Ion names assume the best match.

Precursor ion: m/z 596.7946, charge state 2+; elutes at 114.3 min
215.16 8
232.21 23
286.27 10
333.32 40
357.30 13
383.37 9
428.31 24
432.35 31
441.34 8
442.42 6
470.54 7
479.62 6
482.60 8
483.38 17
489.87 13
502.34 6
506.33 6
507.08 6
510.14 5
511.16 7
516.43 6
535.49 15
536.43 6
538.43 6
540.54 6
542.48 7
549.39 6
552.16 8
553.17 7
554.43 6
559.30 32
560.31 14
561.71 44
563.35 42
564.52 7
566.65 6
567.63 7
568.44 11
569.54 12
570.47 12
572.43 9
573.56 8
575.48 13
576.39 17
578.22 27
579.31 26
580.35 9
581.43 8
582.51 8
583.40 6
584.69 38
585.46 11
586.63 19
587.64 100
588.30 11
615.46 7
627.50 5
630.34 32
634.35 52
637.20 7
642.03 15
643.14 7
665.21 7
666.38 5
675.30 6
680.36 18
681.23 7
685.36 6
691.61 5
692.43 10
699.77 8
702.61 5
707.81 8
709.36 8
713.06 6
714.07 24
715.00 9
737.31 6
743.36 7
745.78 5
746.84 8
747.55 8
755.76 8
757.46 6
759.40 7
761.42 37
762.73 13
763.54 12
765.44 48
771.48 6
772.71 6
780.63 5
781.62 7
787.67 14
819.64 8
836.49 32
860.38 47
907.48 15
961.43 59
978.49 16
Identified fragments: 232.21 y2 +GR; 333.32 y3 +T; 432.35 y4 +V; 563.35 y5 +M; 634.35 y6 +A; 765.44 y7 +M; 383.37 y7^2+; 836.49 y8 +A; 907.48 y9 +A; 978.49 y10 +A; 489.87 y10^2+; 215.16 b2 +DV; 286.27 b3 +A; 357.30 b4 +A; 428.31 b5 +A; 559.30 b6 +M; 630.34 b7 +A; 761.42 b8 +M; 860.38 b9 +V; 961.43 b10 +T; 743.36 b8-H2O; 587.64 precursor-H2O^2+; 560.31 b6 iso1; 564.52 y5 iso1
Assignment: DVAAAMAMVTGR (confidence 99%)
PTMs: none | Chemical formula: C48H85N15O16S2 | Monoisotopic mass: 1191.5740 Da | Taxon: Magallana gigas | Neutral mass: 1191.575 Da | Residues the ladder does not order: D1-V2, G11-R12

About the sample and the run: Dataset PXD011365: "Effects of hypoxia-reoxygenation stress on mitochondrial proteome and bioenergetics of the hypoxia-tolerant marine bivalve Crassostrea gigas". The sample analysed here came from Magallana gigas. Experimental condition: material: gill mitochondria; extract: phosphoprotein-enriched mitochondrial proteins. Enzyme used for proteolysis: trypsin. Precursor fragmentation: CID. Fragment masses are of low resolution, good to about 0.5 m/z.